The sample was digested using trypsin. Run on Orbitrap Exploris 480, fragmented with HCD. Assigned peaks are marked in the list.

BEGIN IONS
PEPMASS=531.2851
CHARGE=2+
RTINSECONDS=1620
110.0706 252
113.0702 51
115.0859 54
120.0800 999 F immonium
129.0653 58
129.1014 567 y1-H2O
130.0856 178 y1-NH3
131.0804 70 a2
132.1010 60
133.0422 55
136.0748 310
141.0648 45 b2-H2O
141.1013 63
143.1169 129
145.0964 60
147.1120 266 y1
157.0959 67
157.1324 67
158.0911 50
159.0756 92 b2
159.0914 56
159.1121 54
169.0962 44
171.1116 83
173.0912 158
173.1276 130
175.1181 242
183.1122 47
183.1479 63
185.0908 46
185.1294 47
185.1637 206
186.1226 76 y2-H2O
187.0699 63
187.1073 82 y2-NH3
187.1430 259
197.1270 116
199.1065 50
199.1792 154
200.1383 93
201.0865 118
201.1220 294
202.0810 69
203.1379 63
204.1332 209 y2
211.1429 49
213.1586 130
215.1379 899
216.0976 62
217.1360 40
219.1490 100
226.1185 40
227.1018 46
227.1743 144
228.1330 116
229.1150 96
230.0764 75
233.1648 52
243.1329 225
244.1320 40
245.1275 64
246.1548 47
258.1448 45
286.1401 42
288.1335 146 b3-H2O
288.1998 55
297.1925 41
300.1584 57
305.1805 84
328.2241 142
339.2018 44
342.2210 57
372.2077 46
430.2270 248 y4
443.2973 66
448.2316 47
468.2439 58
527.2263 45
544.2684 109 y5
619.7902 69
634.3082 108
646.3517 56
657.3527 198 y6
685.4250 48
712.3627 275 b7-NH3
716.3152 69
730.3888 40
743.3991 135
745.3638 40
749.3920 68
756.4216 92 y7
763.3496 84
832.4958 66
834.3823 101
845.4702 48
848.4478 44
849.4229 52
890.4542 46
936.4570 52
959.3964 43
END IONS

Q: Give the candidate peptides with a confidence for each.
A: GTFVINPEGK (near certain, 99%)